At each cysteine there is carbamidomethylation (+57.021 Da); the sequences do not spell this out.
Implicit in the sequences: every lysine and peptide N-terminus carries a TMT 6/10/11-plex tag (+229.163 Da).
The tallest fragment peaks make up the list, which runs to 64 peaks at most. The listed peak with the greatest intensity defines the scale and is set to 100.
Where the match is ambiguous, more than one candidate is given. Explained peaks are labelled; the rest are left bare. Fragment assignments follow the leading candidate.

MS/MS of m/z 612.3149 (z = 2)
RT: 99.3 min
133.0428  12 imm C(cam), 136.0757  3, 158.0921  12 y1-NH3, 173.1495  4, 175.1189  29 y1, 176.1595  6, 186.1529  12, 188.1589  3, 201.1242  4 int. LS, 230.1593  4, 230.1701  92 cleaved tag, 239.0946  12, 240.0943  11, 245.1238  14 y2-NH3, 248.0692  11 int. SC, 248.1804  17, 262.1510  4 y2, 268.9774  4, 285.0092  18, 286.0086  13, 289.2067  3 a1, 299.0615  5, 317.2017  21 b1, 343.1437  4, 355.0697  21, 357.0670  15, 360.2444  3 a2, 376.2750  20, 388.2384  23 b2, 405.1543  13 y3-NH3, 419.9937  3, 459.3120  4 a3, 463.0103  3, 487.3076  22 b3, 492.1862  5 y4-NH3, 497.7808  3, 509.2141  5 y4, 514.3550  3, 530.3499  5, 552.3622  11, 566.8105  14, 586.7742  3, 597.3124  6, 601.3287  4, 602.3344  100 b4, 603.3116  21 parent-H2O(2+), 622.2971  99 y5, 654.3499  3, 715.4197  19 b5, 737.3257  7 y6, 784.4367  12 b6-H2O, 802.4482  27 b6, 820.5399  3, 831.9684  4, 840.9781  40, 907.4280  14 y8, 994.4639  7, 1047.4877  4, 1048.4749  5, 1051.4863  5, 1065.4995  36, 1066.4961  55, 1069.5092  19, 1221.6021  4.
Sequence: SAVDLSCSR 99%
Modified residues: only the fixed ones
Chemical formula: C46[13C]4H87N14[15N]O18S
Monoisotopic mass: 1222.6179 Da
Bond coverage: 8 of 8
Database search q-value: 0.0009
Measured neutral mass: 1222.615 Da
Order not shown by the fragments: none

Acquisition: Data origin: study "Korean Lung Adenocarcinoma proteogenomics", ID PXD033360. This one is from Homo sapiens. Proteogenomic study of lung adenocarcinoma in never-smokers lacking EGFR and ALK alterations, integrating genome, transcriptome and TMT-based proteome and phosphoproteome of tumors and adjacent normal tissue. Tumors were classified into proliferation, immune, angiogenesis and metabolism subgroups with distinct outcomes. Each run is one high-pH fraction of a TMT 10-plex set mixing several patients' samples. Experimental condition: material: lung tissue; clinical group: never-smoker lung adenocarcinoma without EGFR or ALK alteration; extract: tryptic peptides, high-pH reversed-phase fraction, global proteome; fraction: 9. The protein sample was treated with trypsin for digestion. The measurements used Q Exactive as the mass spectrometer and HCD for fragmentation.